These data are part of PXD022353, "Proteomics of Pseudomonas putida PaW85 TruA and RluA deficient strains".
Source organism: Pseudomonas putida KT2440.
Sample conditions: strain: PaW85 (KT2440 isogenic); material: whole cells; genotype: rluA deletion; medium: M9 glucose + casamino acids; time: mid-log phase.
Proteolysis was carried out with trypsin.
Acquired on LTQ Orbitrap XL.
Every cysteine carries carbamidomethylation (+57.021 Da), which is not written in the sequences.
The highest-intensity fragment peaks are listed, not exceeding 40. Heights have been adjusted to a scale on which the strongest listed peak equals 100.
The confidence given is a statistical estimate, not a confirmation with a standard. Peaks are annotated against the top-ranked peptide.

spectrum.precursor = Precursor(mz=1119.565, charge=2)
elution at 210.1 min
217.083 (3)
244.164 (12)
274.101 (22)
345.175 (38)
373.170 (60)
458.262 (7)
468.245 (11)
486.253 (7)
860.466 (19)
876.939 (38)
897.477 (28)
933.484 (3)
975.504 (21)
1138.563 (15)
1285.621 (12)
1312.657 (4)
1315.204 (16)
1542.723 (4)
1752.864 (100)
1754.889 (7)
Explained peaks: 217.083 b2, 274.101 b3, 345.175 a4, 373.170 b4, 458.262 a5, 468.245 b5-H2O, 486.253 b5, 860.466 y8, 876.939 y15^2, 933.484 y16^2, 975.504 y9, 1138.563 y10, 1285.621 y11, 1542.723 y13, 1752.864 y15
Top hit: SEGVIPLEQFYN[+0.9840]EAGELTIK, 90%
Calculated mass: 2237.1103 Da; Matched intensity: 84%; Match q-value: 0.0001; Protein's organism: Pseudomonas putida; Neutral mass: 2237.115 Da; Order taken from the database: S1-E2, P6-L7, E8-Q9, E13-K20